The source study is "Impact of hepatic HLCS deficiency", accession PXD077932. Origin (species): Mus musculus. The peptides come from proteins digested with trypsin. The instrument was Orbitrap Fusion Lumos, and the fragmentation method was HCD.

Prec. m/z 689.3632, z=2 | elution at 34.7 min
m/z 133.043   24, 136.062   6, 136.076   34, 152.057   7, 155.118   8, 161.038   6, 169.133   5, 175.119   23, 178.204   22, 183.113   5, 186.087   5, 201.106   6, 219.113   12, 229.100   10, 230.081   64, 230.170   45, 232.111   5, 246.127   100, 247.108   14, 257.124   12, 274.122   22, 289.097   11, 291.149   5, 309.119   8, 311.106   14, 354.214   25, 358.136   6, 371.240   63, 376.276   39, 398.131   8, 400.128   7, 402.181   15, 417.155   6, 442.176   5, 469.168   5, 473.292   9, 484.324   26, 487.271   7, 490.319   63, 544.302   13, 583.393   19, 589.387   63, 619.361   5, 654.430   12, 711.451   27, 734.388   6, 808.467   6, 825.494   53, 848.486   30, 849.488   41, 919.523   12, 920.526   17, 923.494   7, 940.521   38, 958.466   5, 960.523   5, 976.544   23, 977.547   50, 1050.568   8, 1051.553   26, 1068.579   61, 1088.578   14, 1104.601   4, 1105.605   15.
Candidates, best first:
- C[Carbamidomethyl]LQGAC[Carbamidomethyl]VVNK[TMT6plex] (confidence 0.99)
Elemental formula: C54[13C]4H101N16[15N]O17S2 | Precursor error: +0.8 ppm | Intensity explained: 37% | Backbone bonds with an ion: 7 of 9 | Protein: Prolow-density lipoprotein receptor-related protein 1 (Lrp1, Q91ZX7) | Residues: 4348-4357 | Order taken from the database: C1-L2, C6-V7
Peak assignments: a2 = 246.127, y2 = 490.319, y3 = 589.387, tag ion = 230.170, y1 = 376.276, y5 = 848.486, a1 = 133.043, y7 = 976.544, b2 = 274.122, b3 = 402.181, y6 = 919.523, int(QGA) = 257.124, int(GAC[Carbamidomethyl]) = 289.097, y2-NH3 = 473.292, int(QGAC[Carbamidomethyl]) = 417.155, b4-NH3 = 442.176, y8 = 1104.601